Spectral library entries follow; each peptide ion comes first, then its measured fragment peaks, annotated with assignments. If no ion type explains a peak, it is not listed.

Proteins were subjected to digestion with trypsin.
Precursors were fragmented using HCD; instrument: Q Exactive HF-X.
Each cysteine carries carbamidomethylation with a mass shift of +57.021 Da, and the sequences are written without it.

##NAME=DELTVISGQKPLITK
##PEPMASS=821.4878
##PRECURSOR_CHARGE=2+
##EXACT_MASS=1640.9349
No.  m/z  Intensität  Zuordnung
1  129.104  165  y1-H2O
2  130.088  73  y1-NH3
3  147.115  208  y1
4  173.131  49  TV-CO internal
5  187.147  33  LT-CO internal
6  197.131  68  LT-H2O internal
7  201.126  106  TV internal
8  211.147  32  PL internal
9  215.142  102  LT internal
10  217.085  124  a2
11  230.153  64  y2-H2O
12  245.080  733  b2
13  248.164  487  y2
14  273.123  30  SGQ internal
15  330.170  53  a3
16  358.166  401  b3
17  361.254  93  y3
18  386.208  42  ISGQ internal
19  441.204  912  b4-H2O
20  452.330  36  KPLI internal
21  459.215  528  b4
22  530.289  42  a5
23  540.274  885  b5-H2O
24  542.847  170  y10++
25  553.377  44  y5-H2O
26  558.285  229  b5
27  571.389  514  y5
28  592.385  160  y11++
29  642.906  294  y12++
30  653.359  79  b6-H2O
31  671.371  116  b6
32  740.393  35  b7-H2O
33  758.406  45  b7
34  763.970  31  y14++
35  764.479  33  y14++ iso1
36  812.967  219  parent-NH3++
37  827.547  45  y7
38  884.567  396  y8
39  943.488  37  b9
40  971.601  1000  y9
41  1066.671  33  y10-H2O
42  1084.687  922  y10
43  1183.757  312  y11
44  1281.712  41  b12
45  1284.806  239  y12
46  1394.804  66  b13
How sure: almost certain

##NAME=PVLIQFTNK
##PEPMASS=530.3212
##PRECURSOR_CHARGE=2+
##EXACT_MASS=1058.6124
No.  m/z  Intensität  Zuordnung
1  101.073  60  imm. Q
2  120.083  101  imm. F
3  129.104  213  y1-H2O
4  130.088  61  y1-NH3
5  147.115  135  y1
6  169.136  1000  a2
7  185.168  217  VL-CO internal
8  197.131  686  b2
9  199.183  86  LI-CO internal
10  213.163  108  VL internal
11  221.132  20  FT-CO internal
12  227.180  50  LI internal
13  242.154  58  IQ internal
14  244.134  47  y2-NH3
15  249.128  19  FT internal
16  261.159  94  y2
17  276.137  31  QF internal
18  310.217  277  b3
19  355.239  49  LIQ internal
20  362.209  105  y3
21  395.309  26  a4
22  423.304  37  b4
23  502.309  40  LIQF internal
24  509.278  142  y4
25  551.367  34  b5
26  619.331  82  y5-H2O
27  620.314  101  y5-NH3
28  637.341  176  y5
29  750.425  244  y6
30  845.503  32  y7-H2O
31  863.510  599  y7
32  962.577  137  y8
How sure: almost certain

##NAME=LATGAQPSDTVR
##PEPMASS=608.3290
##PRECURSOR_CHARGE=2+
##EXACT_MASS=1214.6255
No.  m/z  Intensität  Zuordnung
1  101.073  58  imm. Q
2  129.068  39  GA internal
3  145.100  58  AT-CO internal
4  155.084  59  AT-H2O internal
5  157.136  336  a2
6  159.078  75  TG internal
7  173.095  68  AT internal
8  175.122  66  y1
9  185.094  24  PS internal
10  185.131  278  b2
11  200.107  47  AQ internal
12  212.107  64  ATG-H2O internal
13  230.118  100  ATG internal
14  257.128  38  GAQ internal
15  286.182  62  b3
16  301.157  41  ATGA internal
17  315.208  34  a4
18  325.194  49  b4-H2O
19  337.683  38  y6++
20  343.204  56  b4
21  358.177  103  TGAQ internal
22  375.243  52  y3
23  386.245  33  a5
24  392.707  68  y7-H2O++
25  396.232  54  b5-H2O
26  414.241  36  b5
27  457.234  26  y9-NH3++
28  507.265  36  y10-H2O++
29  507.758  32  y10-NH3++
30  516.265  51  y10++
31  524.294  64  b6-H2O
32  542.300  28  b6
33  542.784  36  y11-H2O++
34  577.303  72  y5
35  599.825  66  parent-NH3++
36  674.356  1000  y6
37  784.405  24  y7-H2O
38  785.399  65  y7-NH3
39  802.419  179  y7
40  873.449  132  y8
41  930.478  180  y9
42  1031.520  208  y10
43  1102.568  42  y11
How sure: almost certain

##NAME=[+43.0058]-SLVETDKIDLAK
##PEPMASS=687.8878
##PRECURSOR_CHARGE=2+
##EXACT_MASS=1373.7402
No.  m/z  Intensität  Zuordnung
1  102.056  62  imm. E
2  129.104  335  y1-H2O
3  130.088  227  y1-NH3
4  147.115  534  y1
5  200.142  54  y2-H2O
6  201.126  279  y2-NH3
7  218.153  269  y2
8  226.122  1000  b2-H2O
9  244.132  644  b2
10  315.207  143  a3
11  331.238  228  y3
12  342.207  62  LVE internal
13  343.203  423  b3
14  357.218  108  DKI internal
15  446.270  130  y4
16  454.238  89  b4-H2O
17  472.251  110  b4
18  507.786  126  y9-H2O++
19  516.789  149  y9++
20  559.356  91  y5
21  566.325  338  y10++
22  573.294  61  b5
23  622.867  183  y11++
24  678.877  88  parent-H2O++
25  679.375  447  parent-NH3++
26  802.484  181  y7
27  903.534  482  y8
28  1014.560  159  y9-H2O
29  1032.569  832  y9
30  1044.542  133  b9
31  1131.641  334  y10
How sure: highly likely

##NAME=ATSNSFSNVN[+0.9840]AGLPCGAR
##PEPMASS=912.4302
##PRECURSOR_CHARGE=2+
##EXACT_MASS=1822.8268
No.  m/z  Intensität  Zuordnung
1  120.083  25  imm. F
2  145.099  30  a2
3  173.094  71  b2
4  175.121  83  y1
5  202.085  75  SN internal
6  242.117  41  b3-H2O
7  271.106  40  SNS-H2O internal
8  289.118  43  SNS internal
9  303.181  73  y3
10  349.154  18  NSF internal
11  356.163  36  b4-H2O
12  374.173  38  b4
13  416.183  24  SNVN[+0.9840] internal
14  443.194  49  b5-H2O
15  444.183  26  b5-NH3
16  461.205  78  b5
17  463.214  36  y4
18  543.239  38  y5-NH3
19  560.269  1000  y5
20  580.276  19  a6
21  590.263  66  b6-H2O
22  608.275  38  b6
23  673.354  76  y6
24  677.297  31  b7-H2O
25  730.376  407  y7
26  791.348  31  b8-H2O
27  792.328  31  b8-NH3
28  801.414  369  y8
29  809.350  23  b8
30  890.408  33  b9-H2O
31  891.402  67  b9-NH3
32  899.417  28  y9-NH3
33  908.422  96  b9
34  916.443  892  y9
35  1015.512  214  y10
36  1094.485  17  b11
37  1129.558  175  y11
38  1199.558  35  y12-NH3
39  1216.589  393  y12
40  1264.588  27  b13
41  1363.662  129  y13
42  1450.698  76  y14
How sure: almost certain